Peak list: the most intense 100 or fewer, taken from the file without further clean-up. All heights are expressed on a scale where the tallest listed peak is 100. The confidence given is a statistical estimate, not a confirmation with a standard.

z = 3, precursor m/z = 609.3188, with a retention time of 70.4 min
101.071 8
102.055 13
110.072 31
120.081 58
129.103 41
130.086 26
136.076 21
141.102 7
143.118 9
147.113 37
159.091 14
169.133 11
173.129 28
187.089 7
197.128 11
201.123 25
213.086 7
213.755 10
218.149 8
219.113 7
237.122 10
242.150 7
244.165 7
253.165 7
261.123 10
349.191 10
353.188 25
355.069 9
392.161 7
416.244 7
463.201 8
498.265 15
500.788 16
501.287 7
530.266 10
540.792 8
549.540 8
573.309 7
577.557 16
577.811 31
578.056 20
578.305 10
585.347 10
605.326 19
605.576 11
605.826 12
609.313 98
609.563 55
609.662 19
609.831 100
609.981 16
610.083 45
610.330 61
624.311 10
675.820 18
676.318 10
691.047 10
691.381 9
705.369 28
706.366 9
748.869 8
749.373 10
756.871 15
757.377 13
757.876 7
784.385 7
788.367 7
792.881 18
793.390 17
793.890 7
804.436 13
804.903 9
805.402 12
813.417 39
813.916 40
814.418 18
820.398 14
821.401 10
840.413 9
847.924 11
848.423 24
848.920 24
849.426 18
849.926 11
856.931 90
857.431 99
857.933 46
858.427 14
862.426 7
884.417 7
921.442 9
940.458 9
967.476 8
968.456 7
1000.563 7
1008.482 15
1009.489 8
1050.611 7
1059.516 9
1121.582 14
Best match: LSLNRQFFDERWSK [very high, 99%]
Modifications: none
Formula: C83H124N24O23
Calculated mass: 1824.9271 Da
Bonds covered: 6 of 13
Source protein: Cytoplasmic dynein 1 intermediate chain 2 (Dync1i2, O88487)
Species: Mus musculus
Residues whose order the peaks leave open: N4-F8, E10-S13
Fragment matches:
mz,ion
101.071,immonium Q
102.055,immonium E
120.081,immonium F
129.103,y1-18
130.086,y1-17
147.113,y1
159.091,immonium W
173.129,a2
201.123,b2
353.188,y5(2+)
609.313,prec(3+)
705.369,y5
706.366,y5+i
756.871,y11(2+)
757.377,y11(2+)+i
757.876,y11(2+)+2i
804.903,y12-17(2+)
805.402,y12-17(2+)+i
813.417,y12(2+)
813.916,y12(2+)+i
814.418,y12(2+)+2i
820.398,y6
821.401,y6+i
840.413,b13(2+)
847.924,y13-18(2+)
848.423,y13-17(2+)
848.920,y13-17(2+)+i
849.426,y13-17(2+)+2i
849.926,y13-17(2+)+3i
856.931,y13(2+)
857.431,y13(2+)+i
857.933,y13(2+)+2i
1121.582,b9

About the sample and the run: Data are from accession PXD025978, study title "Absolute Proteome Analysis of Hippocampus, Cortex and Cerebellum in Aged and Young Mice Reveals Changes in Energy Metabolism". Species sampled: Mus musculus. Sample details: strain: C57BL/10J; extract: SDS lysate, MED FASP LysC and trypsin digest. Enzyme used for proteolysis: trypsin. Acquisition details: instrument Q Exactive HF, fragmentation HCD.